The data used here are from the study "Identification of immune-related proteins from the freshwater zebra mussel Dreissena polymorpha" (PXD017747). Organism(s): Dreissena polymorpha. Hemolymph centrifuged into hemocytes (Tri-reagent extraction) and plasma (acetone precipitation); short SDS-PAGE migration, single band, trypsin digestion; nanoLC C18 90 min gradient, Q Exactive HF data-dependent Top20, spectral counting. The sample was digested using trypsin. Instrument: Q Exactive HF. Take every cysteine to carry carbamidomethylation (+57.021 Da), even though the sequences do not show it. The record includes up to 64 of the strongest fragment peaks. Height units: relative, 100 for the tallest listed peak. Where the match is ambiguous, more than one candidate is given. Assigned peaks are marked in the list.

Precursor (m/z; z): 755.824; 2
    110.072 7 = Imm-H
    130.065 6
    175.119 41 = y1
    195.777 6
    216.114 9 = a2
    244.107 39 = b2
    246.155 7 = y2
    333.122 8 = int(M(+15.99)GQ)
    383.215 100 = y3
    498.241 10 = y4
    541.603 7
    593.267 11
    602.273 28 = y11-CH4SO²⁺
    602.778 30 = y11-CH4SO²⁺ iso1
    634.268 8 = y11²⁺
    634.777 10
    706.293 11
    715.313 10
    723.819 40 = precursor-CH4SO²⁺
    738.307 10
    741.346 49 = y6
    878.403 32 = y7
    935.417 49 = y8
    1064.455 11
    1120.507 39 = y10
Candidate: GWM(+15.99)GQGHGWDHAR
P(correct): 0.99
Molecular formula: C65H87N23O18S; Intensity explained: 86%; Cleavages seen: 9 of 12; Source protein: Ig-like domain-containing protein (DPMN_161656, A0A9D4EQ48); Species: Dreissena polymorpha; Order taken from the database: G1-W2, G4-Q5, G8-W9